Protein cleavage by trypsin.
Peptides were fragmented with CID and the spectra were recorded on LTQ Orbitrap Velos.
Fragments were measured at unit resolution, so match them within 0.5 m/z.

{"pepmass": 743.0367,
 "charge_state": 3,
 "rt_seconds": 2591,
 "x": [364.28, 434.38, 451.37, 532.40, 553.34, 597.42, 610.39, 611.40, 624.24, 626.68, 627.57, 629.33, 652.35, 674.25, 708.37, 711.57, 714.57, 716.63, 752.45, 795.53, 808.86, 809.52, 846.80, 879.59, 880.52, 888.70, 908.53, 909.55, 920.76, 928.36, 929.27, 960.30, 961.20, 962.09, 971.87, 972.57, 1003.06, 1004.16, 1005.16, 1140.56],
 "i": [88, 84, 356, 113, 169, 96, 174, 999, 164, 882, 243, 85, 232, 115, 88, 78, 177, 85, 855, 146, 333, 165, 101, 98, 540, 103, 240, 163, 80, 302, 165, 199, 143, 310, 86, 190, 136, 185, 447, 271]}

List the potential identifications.
- [+304.2054]-ENNM[+15.9949]APYYEALC[+57.0215]K[+304.2054] [99%]

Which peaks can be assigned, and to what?
434.38 = b1 or y1-NH3; 451.37 = y1; 611.40 = y2; 652.35 = b8^2; 674.25 = y8^2; 752.45 = b10^2; 795.53 = y4; 808.86 = b11^2; 809.52 = b4; 880.52 = b5; 1140.56 = b7

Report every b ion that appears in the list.
b4, b5, b7, b8, b10 and b11.

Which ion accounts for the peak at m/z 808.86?
At m/z 808.86 the ion is b11^2, which denotes the first 11 residues (ENNMAPYYEAL), charge 2+.

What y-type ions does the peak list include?
y1, y2, y4 and y8.